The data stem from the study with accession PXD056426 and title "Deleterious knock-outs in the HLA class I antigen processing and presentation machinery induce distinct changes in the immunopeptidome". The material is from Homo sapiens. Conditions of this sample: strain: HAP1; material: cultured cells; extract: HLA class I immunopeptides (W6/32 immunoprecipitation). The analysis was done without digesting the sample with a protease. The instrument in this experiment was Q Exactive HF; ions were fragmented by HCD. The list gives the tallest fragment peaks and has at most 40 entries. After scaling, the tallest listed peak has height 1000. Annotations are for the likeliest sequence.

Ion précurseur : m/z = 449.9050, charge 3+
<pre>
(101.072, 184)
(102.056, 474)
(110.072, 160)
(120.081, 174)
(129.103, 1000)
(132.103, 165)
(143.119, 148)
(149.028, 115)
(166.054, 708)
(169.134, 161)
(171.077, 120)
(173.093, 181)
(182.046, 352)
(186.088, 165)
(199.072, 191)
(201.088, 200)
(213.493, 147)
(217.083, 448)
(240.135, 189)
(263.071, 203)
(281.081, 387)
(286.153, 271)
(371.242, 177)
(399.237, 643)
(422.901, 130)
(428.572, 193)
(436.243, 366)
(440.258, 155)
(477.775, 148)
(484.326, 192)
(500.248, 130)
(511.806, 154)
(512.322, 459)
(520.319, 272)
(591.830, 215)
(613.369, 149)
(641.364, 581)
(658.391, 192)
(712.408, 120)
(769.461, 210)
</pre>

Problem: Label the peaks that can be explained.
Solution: imm. Q at 101.07; imm. E at 102.06; y1 at 166.05; y2-CH4SO at 217.08; y2-H2O at 263.07; y2 at 281.08; b2 at 286.15; a3 at 371.24; b3 at 399.24; prec-CH4SO^3 at 428.57; b7-H2O^2 at 440.26; b8^2 at 477.78; a4 at 484.33; b4 at 512.32; b10^2 at 591.83; a5 at 613.37; b5 at 641.36; b6 at 769.46

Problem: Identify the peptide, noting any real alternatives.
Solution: {"RELLEKQGIDM(ox)": "99%"}

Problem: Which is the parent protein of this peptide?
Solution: Kinesin-like protein KIF1A (KIF1A, Q12756), residues 624 to 634 (not unique: other genes encoding it, 1).

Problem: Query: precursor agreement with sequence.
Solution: We calculate m/z 449.9027, so the error is +5.0 ppm.